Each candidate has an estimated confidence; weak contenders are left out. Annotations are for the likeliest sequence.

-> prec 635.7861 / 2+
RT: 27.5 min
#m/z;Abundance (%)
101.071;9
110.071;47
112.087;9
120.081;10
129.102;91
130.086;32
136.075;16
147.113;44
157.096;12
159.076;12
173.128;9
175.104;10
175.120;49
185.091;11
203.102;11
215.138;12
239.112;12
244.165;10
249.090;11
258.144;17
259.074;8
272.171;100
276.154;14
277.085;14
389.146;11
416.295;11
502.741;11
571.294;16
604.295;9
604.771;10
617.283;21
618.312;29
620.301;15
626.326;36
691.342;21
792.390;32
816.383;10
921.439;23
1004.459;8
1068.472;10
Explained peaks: 147.113 (y1) | 276.154 (y2) | 620.301 (y5) | 691.342 (y6) | 792.390 (y7) | 921.439 (y8) | 1068.472 (y9) | 203.102 (b2) | 129.102 (y1-H2O) | 130.086 (y1-NH3) | 258.144 (y2-H2O) | 185.091 (b2-H2O) | 175.104 (a2)
Sequence: TTM[Oxidation]ETAC[Carbamidomethyl]ALEK, 99%
Elemental formula: C50H87N13O21S2 | Mass error: -0.3 ppm | Explained intensity: 39% | Backbone bonds with an ion: 7 of 10 | Source protein: F-box only protein 22 (Fbxo22, Q78JE5) | Protein positions: 126-136 | Organism: Mus musculus

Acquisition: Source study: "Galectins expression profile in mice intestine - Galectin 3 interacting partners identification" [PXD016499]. Sample organism: Mus musculus. Jejunum enterocyte lysates (Triton X-100/NP40); lactose-agarose pull-down with on-bead trypsin/LysC digestion, or Gal3-His Ni-NTA pull-down, SDS-PAGE band, in-gel digestion, StageTip desalting; nanoLC-MS/MS on Q Exactive HF-X or Orbitrap Fusion. Recorded for this sample: strain: C57BL/6; material: jejunum enterocytes. Proteolysis: trypsin. Dissociation method: HCD.